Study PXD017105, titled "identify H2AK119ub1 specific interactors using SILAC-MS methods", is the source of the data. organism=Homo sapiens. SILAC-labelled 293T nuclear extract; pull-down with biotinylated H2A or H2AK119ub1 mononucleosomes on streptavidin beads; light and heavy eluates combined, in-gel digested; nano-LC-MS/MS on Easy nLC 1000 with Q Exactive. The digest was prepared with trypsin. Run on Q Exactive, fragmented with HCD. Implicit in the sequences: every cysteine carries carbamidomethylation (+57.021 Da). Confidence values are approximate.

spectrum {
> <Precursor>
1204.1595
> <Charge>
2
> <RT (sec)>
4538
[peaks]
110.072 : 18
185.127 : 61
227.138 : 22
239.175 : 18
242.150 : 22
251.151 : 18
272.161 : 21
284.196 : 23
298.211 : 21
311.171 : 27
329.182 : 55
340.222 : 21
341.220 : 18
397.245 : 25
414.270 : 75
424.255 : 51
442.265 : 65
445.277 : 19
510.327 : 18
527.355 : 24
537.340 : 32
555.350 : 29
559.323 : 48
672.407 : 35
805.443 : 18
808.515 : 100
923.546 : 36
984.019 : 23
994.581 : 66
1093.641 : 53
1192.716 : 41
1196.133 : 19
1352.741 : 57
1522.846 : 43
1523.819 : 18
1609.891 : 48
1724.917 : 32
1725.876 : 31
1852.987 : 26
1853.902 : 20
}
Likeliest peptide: TGLGLLQDSGLCVVADK[Label:13C(6)15N(2)]LNFIR[Label:13C(6)15N(4)] - 99%
Formula: C93[13C]12H177N23[15N]6O32S; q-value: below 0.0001; Source protein: DNA-directed RNA polymerase I subunit RPA2 (POLR1B, Q9H9Y6); Residues: 443-464; Neutral mass: 2406.304 Da; Residues whose order the peaks leave open: T1-L3, G10-L11
Matched peaks: y1 185.127, LQ internal 242.150, b3 272.161, LGL internal 284.196, y2 298.211, b4-H2O 311.171, b4 329.182, GLGL internal 341.220, a5 414.270, b5-H2O 424.255, b5 442.265, y3 445.277, a6 527.355, b6-H2O 537.340, b6 555.350, y4 559.323, y5 672.407, y14^2 805.443, y6 808.515, y7 923.546, y8 994.581, y9 1093.641, y10 1192.716, y11 1352.741, y13 1522.846, y14 1609.891, y15 1724.917, y16 1852.987